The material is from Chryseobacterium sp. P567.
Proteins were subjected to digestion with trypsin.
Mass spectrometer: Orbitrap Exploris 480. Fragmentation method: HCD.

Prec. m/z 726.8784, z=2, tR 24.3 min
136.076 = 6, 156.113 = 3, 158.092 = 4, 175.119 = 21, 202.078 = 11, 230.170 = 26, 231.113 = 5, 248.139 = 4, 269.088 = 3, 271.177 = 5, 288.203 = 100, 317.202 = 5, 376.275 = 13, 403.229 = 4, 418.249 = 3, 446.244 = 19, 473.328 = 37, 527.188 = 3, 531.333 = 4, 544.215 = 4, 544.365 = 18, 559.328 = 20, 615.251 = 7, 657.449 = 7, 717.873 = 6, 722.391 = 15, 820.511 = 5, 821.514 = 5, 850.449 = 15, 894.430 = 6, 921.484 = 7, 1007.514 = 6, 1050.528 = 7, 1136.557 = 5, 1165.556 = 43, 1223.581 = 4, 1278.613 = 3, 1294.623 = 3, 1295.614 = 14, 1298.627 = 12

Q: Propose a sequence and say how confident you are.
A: [+229.1629]-SEIYQAEDIR
Probability correct: 0.99

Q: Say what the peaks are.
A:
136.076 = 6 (imm(Y)), 156.113 = 3 (none), 158.092 = 4 (y1-17), 175.119 = 21 (y1), 202.078 = 11 (none), 230.170 = 26 (tag ion), 231.113 = 5 (none), 248.139 = 4 (none), 269.088 = 3 (none), 271.177 = 5 (y2-17), 288.203 = 100 (y2), 317.202 = 5 (b1), 376.275 = 13 (none), 403.229 = 4 (y3), 418.249 = 3 (a2), 446.244 = 19 (b2), 473.328 = 37 (none), 527.188 = 3 (none), 531.333 = 4 (a3), 544.215 = 4 (none), 544.365 = 18 (none), 559.328 = 20 (b3), 615.251 = 7 (none), 657.449 = 7 (none), 717.873 = 6 (p-18(2+)), 722.391 = 15 (b4), 820.511 = 5 (none), 821.514 = 5 (none), 850.449 = 15 (b5), 894.430 = 6 (y7), 921.484 = 7 (b6), 1007.514 = 6 (y8), 1050.528 = 7 (b7), 1136.557 = 5 (y9), 1165.556 = 43 (b8), 1223.581 = 4 (none), 1278.613 = 3 (none), 1294.623 = 3 (none), 1295.614 = 14 (none), 1298.627 = 12 (none)

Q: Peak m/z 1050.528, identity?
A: The ion b7 gives the peak at m/z 1050.528; it corresponds to the first 7 residues (SEIYQAE), charge 1+.